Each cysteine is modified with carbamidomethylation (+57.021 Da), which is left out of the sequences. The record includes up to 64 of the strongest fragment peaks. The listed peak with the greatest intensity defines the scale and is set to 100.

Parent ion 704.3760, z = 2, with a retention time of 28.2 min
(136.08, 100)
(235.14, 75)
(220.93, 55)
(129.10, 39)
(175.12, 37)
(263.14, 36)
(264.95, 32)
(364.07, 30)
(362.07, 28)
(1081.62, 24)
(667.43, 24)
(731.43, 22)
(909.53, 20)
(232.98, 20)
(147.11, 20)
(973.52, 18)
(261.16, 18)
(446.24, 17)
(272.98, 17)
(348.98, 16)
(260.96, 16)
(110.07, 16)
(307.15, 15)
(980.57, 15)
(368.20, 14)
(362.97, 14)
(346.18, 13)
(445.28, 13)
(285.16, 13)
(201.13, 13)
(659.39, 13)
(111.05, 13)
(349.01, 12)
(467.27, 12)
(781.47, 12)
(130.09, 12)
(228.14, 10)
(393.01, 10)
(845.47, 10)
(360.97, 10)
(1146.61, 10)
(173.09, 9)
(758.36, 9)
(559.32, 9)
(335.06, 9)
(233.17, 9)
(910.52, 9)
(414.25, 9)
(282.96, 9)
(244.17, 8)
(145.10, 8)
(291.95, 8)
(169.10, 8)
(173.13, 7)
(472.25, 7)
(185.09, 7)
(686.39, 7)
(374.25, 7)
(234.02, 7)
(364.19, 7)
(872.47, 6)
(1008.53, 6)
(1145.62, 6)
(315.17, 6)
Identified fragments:
Imm-Y: 136.08
a2: 235.14
y1: 175.12
b2: 263.14
y11-CH4SO: 1081.62
y6-CH4SO: 667.43
y6: 731.43
y9-CH4SO: 909.53
y9: 973.52
y10-CH4SO: 980.57
b3-H2O: 346.18
y7: 845.47
b3: 364.19
y11: 1145.62
Candidate: YVTAGANPM(ox)ALKR
P(correct): 99%
Mods: oxidation on M9
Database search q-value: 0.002
Protein match: Chaperonin GroEL (groEL, Q1PY41)
Species: Kuenenia stuttgartiensis
Residues whose order the peaks leave open: Y1-V2, G5-A6, P8-K12

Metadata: Species in the dataset: Candidatus Kuenenia stuttgartensis and Candidatus Brocadia sapporoensis. The sample: material: enrichment culture biomass. The digesting enzyme was trypsin. Spectra were acquired by HCD fragmentation; the instrument was Q Exactive.